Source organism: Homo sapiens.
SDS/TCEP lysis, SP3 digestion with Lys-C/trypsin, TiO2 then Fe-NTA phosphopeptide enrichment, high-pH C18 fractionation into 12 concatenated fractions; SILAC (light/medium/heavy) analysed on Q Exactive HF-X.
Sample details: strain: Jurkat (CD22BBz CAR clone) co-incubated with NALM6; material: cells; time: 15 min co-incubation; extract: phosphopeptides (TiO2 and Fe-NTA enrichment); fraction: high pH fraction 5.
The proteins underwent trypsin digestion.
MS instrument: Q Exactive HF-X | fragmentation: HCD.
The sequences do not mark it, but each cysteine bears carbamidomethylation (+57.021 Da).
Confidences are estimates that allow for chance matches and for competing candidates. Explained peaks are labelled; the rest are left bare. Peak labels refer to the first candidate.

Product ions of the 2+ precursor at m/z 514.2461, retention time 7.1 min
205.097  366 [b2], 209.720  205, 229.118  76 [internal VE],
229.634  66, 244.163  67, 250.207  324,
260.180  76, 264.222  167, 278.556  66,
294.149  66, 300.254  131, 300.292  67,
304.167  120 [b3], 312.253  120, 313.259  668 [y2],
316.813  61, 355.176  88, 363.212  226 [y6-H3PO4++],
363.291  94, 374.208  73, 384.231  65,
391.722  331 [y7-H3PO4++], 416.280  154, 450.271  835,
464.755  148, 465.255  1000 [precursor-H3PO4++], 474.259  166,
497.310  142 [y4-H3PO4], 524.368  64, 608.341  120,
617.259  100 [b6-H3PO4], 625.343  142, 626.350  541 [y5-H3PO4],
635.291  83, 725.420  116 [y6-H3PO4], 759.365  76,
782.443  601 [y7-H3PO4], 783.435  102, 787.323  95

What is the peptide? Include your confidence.
FGVES(+79.97)DK(+4.03)R(+6.02)
Confidence: 0.99

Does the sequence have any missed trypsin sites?
The peptide contains none.